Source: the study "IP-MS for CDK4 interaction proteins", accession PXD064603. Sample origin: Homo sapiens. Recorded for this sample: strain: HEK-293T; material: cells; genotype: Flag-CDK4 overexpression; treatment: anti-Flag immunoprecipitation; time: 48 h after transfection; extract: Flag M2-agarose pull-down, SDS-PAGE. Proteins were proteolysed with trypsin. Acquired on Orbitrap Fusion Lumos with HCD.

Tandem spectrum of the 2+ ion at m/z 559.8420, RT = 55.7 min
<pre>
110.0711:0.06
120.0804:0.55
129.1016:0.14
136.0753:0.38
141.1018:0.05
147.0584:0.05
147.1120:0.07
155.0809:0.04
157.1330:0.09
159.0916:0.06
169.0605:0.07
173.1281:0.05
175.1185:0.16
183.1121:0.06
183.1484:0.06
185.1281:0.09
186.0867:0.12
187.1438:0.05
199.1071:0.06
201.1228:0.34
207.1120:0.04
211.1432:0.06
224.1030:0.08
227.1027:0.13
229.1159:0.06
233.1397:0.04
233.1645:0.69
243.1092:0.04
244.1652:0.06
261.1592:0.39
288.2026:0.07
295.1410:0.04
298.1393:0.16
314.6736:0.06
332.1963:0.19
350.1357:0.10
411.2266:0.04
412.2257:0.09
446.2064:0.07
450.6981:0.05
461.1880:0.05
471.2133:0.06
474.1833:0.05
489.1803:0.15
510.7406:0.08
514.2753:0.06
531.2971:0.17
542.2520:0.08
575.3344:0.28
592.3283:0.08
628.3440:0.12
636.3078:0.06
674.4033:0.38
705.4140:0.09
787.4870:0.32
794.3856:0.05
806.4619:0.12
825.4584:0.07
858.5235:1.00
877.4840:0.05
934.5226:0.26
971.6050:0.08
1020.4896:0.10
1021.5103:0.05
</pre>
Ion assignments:
m/z 175.1185: y1+
m/z 288.2026: y2+
m/z 575.3344: y4+
m/z 674.4033: y5+
m/z 787.4870: y6+
m/z 858.5235: y7+
m/z 971.6050: y8+
m/z 261.1592: b2+
m/z 332.1963: b3+
m/z 233.1645: a2+
m/z 157.1330: int. LA-CO
m/z 185.1281: int. LA
m/z 120.0804: Imm-F
Shortlist:
1. FLALVC(pam)ILR [0.75]
Measured neutral mass: 1117.669 Da